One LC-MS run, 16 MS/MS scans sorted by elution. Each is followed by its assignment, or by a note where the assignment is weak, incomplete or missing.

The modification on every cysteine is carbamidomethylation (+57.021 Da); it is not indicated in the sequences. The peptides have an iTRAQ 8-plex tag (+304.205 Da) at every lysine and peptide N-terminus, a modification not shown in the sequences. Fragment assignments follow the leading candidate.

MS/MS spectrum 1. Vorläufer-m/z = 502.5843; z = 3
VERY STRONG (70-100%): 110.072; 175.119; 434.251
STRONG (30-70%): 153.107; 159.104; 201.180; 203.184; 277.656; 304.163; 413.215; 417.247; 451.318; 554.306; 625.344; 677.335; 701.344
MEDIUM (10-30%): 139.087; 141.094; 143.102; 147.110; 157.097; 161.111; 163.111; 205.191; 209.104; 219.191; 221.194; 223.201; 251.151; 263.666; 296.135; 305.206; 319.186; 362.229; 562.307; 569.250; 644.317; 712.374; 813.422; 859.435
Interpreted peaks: no assignments
Putative peptide: no reliable match

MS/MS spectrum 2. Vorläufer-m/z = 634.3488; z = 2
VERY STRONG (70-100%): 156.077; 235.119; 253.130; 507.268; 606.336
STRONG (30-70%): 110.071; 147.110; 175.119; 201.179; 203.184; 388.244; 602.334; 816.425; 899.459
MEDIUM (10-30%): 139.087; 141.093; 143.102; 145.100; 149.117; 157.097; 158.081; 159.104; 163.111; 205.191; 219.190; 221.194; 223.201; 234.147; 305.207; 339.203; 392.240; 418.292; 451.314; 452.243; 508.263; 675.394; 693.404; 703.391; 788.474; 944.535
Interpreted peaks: 110.071 = imm. H; 156.077 = y1; 235.119 = y2-H2O; 253.130 = y2; 339.203 = int(PIQ); 392.240 = b1; 507.268 = b2; 606.336 = b3; 675.394 = a4; 703.391 = b4; 944.535 = b6
Putative peptide: SDVPIQAPH
Confidence in the match: 99%
Precursor mass error: -3.5 ppm
Share of listed intensity explained: 44%
Bond coverage: 7 of 8
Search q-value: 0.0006

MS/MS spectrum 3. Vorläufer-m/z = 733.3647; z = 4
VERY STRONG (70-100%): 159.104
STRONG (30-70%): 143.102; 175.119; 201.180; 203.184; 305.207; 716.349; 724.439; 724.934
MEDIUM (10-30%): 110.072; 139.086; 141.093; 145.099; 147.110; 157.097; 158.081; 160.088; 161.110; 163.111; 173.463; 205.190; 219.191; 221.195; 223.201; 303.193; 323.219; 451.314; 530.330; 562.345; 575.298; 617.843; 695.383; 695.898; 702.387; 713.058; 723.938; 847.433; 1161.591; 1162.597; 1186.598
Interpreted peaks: 110.072 = imm. H; 175.119 = y1; 562.345 = b3; 847.433 = y7; 1186.598 = y12
Putative peptide: TGVYSPEAPESPGPAPGGGAPPFHGHR
Confidence in the match: 40%
Lower-ranked matches: PYSPECGASSHVPDVQAPVSGTARR at M+1 (prob. 5%)

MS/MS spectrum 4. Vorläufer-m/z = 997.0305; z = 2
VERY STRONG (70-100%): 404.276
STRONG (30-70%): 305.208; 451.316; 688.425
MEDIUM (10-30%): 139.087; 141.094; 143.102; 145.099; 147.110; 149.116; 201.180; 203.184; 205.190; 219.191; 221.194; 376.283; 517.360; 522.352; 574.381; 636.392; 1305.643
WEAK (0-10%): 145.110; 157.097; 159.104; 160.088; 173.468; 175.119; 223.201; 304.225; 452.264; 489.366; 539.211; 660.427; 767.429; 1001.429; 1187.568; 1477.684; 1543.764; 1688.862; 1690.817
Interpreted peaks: 305.208 = whole tag; 376.283 = a1; 404.276 = b1; 451.316 = y1; 489.366 = a2; 517.360 = b2; 522.352 = y2; 574.381 = b3; 636.392 = y3; 660.427 = a4; 688.425 = b4; 767.429 = y4; 1305.643 = y9
Putative peptide: VLGNPS(-h2o)NEEMNAK
Confidence in the match: 30%
Lower-ranked matches: VLGNPSNEE(-h2o)MNAK (prob. 30%); VLGNPSNE(-h2o)EMNAK (prob. 30%)

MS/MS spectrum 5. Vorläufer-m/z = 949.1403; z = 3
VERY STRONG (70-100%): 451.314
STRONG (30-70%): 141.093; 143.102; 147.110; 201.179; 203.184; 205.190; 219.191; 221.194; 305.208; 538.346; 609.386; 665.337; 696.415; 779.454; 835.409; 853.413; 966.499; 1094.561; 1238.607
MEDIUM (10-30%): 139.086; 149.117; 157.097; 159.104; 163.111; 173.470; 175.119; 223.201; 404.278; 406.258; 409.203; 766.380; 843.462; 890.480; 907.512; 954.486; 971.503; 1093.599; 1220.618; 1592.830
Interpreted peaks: 406.258 = b1; 451.314 = y1; 538.346 = y2; 609.386 = y3; 665.337 = b4; 696.415 = y4; 766.380 = b5; 779.454 = y5-CH4SO; 835.409 = b6-H2O; 843.462 = y5; 853.413 = b6; 907.512 = y6-CH4SO; 954.486 = y6-NH3; 966.499 = b7; 971.503 = y6; 1094.561 = b8; 1220.618 = b10-H2O; 1238.607 = b10
Putative peptide: TSGDTSLQGSFSSQSVQM(ox)SASK at M+1
Confidence in the match: 98%
Share of listed intensity explained: 51%
Bond coverage: 13 of 21
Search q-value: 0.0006

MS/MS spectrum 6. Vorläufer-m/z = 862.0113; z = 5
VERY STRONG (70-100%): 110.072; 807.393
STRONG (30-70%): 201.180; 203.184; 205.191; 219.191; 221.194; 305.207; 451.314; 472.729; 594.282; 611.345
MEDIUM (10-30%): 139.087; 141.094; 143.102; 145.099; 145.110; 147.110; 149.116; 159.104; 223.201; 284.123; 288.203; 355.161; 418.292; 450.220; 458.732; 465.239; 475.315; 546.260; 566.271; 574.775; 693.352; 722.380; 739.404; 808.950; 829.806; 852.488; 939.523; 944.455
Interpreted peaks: 110.072 = imm. H; 284.123 = int(GPE); 355.161 = int(PEGA); 451.314 = y1; 465.239 = b1; 472.729 = b5(2+); 546.260 = b6(2+); 574.775 = b7(2+); 594.282 = b2; 611.345 = y2; 693.352 = b3; 722.380 = y3-NH3; 739.404 = y3; 807.393 = b4; 852.488 = y4; 939.523 = y5; 944.455 = b5
Putative peptide: CEVNHFGFGPEGCKPCDCHPEGALSLQCK at M+3
Confidence in the match: 90%
Share of listed intensity explained: 51%
Bond coverage: 12 of 28
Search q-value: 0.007

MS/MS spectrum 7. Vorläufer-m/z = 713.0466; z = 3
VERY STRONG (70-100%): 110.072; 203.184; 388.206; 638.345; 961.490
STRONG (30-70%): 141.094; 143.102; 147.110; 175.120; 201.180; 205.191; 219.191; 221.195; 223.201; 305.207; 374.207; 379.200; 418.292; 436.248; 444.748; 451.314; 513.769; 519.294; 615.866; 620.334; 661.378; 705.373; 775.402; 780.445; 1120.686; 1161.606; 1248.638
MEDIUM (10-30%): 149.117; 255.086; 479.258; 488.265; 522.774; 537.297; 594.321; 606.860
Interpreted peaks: 110.072 = imm. H; 175.120 = y1; 379.200 = b4-H2O(2+); 388.206 = b4(2+); 436.248 = b1; 444.748 = b5(2+); 479.258 = b6-H2O(2+); 488.265 = b6(2+); 519.294 = b2-H2O; 522.774 = b7-H2O(2+); 537.297 = b2; 620.334 = b3-H2O; 638.345 = b3; 705.373 = y6; 775.402 = b4; 961.490 = y9; 1161.606 = y11; 1248.638 = y12
Putative peptide: MTTHLSSLGAQCVIASR at M+1
Confidence in the match: 99%
Share of listed intensity explained: 48%
Bond coverage: 9 of 16
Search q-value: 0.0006

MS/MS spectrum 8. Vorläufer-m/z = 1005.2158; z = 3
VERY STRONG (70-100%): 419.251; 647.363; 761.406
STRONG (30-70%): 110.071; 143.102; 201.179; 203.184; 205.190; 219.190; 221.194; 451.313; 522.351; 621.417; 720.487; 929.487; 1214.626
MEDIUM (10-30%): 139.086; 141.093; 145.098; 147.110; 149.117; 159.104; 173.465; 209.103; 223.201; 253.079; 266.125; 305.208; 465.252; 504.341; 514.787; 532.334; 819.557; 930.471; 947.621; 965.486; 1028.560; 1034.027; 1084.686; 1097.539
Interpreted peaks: 110.071 = imm. H; 209.103 = int(HA); 266.125 = int(HQ); 419.251 = b1; 451.313 = y1; 504.341 = a2; 522.351 = y2; 532.334 = b2; 621.417 = y3; 647.363 = b3; 720.487 = y4; 761.406 = b4; 819.557 = y5; 929.487 = b6; 947.621 = y6; 1028.560 = b7; 1084.686 = y7; 1097.539 = b17(2+); 1214.626 = b9
Putative peptide: NIDNPAVADIYTEHAHQVVVAK at M+1
Confidence in the match: 99%
Share of listed intensity explained: 59%
Bond coverage: 14 of 21
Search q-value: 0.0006

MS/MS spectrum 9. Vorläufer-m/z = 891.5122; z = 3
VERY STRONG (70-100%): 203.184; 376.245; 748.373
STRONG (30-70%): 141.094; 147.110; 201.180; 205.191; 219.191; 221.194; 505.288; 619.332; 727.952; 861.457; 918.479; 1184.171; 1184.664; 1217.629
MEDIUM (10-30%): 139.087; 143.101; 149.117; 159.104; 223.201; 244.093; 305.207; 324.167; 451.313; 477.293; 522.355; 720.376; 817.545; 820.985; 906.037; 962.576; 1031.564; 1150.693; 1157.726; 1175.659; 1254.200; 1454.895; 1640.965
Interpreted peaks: 244.093 = int(EN); 376.245 = b1; 451.313 = y1; 477.293 = a2; 505.288 = b2; 522.355 = y2; 619.332 = b3; 720.376 = a4; 727.952 = y11(2+); 748.373 = b4; 817.545 = y5; 820.985 = y13(2+); 861.457 = b5; 906.037 = y15(2+); 918.479 = b6; 962.576 = y16(2+); 1031.564 = b7; 1157.726 = y8; 1217.629 = b9; 1454.895 = y11; 1640.965 = y13
Putative peptide: AENEIGIGEPSLPSRPVVAK at M+1
Confidence in the match: 99%
Share of listed intensity explained: 54%
Bond coverage: 12 of 19
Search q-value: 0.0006

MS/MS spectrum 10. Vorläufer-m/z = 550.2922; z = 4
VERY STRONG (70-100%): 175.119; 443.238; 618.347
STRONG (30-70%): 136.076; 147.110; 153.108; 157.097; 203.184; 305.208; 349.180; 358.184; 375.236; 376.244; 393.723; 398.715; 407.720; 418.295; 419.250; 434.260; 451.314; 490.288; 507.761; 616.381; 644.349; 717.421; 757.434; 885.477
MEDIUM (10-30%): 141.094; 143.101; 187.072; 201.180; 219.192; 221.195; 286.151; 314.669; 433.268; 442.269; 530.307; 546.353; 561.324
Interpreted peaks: 175.119 = y1; 375.236 = y3; 393.723 = y8-H2O(2+); 419.250 = b1; 490.288 = b2; 561.324 = b3; 616.381 = y6; 618.347 = b4; 717.421 = b5
Putative peptide: NAAGVFSEPSESTGAITVR at M+1
Confidence in the match: 80%

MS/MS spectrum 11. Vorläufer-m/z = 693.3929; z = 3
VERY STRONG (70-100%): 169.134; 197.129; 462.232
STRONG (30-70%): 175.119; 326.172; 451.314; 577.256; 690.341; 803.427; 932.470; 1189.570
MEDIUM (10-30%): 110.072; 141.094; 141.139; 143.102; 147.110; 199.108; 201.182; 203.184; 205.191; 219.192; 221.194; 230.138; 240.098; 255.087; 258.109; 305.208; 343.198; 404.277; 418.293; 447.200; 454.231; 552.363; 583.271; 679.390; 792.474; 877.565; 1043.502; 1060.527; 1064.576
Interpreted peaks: no assignments
Putative peptide: not identified

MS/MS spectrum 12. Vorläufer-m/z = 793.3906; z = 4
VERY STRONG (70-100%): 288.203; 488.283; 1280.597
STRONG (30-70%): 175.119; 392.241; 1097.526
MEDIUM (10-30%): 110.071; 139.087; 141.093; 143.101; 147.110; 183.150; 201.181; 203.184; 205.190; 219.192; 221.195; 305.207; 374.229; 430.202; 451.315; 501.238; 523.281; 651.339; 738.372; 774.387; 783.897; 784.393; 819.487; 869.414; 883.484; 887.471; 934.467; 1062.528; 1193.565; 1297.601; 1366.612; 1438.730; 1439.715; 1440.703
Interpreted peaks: 110.071 = imm. H; 175.119 = y1; 392.241 = a1; 774.387 = y6; 887.471 = y7
Putative peptide: DSM(ox)VIQWHEPVNN(deam)GGSPIIGYHLER at M+1
Confidence in the match: 30%
Lower-ranked matches: DSM(ox)VIQWHEPVN(deam)NGGSPIIGYHLER at M+1 (prob. 5%); DSMVIQWHEP(ox)VNNGGSPIIGYHLER at M+2 (prob. 5%); DSMVIQWHEPVNNGGSP(ox)IIGYHLER at M+2 (prob. 5%)

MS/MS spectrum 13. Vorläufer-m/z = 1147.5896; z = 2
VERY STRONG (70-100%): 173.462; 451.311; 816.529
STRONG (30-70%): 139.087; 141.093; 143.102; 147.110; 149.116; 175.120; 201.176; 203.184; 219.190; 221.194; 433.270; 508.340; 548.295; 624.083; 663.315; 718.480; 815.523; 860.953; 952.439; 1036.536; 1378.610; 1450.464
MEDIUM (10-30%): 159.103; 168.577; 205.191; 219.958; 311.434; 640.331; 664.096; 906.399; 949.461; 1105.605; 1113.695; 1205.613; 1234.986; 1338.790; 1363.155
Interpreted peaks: 433.270 = b1; 451.311 = y1; 508.340 = y2; 548.295 = b2; 663.315 = b3; 718.480 = y4; 815.523 = y5; 816.529 = y5 M+1; 952.439 = b6
Putative peptide: QDDMASFYNTPPLGK at M+2
Confidence in the match: 98%
Share of listed intensity explained: 28%
Bond coverage: 8 of 14
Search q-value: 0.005

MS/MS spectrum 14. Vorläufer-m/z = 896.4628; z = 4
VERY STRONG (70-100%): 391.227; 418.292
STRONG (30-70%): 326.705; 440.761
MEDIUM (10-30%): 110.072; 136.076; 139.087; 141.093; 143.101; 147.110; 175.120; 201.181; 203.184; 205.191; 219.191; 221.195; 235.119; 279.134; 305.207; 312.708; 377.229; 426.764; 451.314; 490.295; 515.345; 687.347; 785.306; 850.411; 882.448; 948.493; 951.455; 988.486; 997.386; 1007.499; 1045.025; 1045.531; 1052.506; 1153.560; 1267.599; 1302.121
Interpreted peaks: 110.072 = imm. H; 136.076 = imm. Y; 175.120 = y1; 235.119 = int(PH); 326.705 = b3(2+); 391.227 = b4(2+); 418.292 = b1; 440.761 = b5(2+); 490.295 = b6(2+); 515.345 = b2; 687.347 = y5; 850.411 = y6; 882.448 = b13(2+); 951.455 = y7; 988.486 = b15(2+); 1045.025 = b16(2+); 1045.531 = b16(2+) M+1; 1052.506 = y8; 1153.560 = y9; 1267.599 = y10; 1302.121 = y22(2+)
Putative peptide: LPHEVVPADDRDDPDIILNTTTYYYSVR at M+1
Confidence in the match: 90%
Share of listed intensity explained: 67%
Bond coverage: 16 of 27
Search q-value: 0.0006

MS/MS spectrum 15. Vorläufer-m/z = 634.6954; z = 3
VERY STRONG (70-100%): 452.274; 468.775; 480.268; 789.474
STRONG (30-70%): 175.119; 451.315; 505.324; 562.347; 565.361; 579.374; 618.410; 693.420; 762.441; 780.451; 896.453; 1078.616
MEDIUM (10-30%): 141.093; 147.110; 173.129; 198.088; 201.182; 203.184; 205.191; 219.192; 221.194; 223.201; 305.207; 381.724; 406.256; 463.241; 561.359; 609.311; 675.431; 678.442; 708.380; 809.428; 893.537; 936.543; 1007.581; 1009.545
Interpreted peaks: 175.119 = y1; 452.274 = b1; 463.241 = y4-NH3; 480.268 = y4; 565.361 = b2; 609.311 = y5; 693.420 = b3; 708.380 = y6; 762.441 = b4-H2O; 780.451 = b4; 809.428 = y7; 893.537 = b5; 896.453 = y8; 1009.545 = y9
Putative peptide: FIQSIISTVEPAHR
Confidence in the match: 99%
Precursor mass error: -1.8 ppm
Share of listed intensity explained: 42%
Bond coverage: 11 of 13
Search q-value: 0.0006

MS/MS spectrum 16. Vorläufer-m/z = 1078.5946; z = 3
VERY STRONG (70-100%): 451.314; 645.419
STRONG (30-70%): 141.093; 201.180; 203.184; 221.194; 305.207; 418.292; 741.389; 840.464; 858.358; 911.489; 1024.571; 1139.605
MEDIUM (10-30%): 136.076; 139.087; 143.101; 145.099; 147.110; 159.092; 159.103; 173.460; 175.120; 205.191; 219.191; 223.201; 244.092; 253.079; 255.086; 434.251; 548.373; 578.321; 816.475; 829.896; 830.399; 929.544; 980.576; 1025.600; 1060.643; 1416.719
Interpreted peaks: 434.251 = b1; 451.314 = y1; 816.475 = b5; 929.544 = b6
Putative peptide: EPATIIEEAVSIDVTQGDPATLQVK at M+1
Confidence in the match: 35%
Lower-ranked matches: VNLSSWKHNAFSVSLSGGM(ox)KR (prob. 10%)

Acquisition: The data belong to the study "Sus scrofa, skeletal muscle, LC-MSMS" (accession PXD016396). Organism(s): Sus scrofa domesticus. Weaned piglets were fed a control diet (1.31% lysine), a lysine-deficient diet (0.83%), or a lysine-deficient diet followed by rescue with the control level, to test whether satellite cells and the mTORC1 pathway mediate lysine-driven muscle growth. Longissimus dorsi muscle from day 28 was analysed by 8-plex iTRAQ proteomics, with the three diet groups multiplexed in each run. The sample: run type: fraction series; strain: Duroc x Landrace x Large White crossbred; material: longissimus dorsi skeletal muscle; multiplexed diets: control (1.31% lysine), lysine deficiency (0.83% lysine), lysine rescue, pooled reference; fraction: 14. Digestion protease: trypsin. Spectra were recorded on Orbitrap Fusion using HCD fragmentation.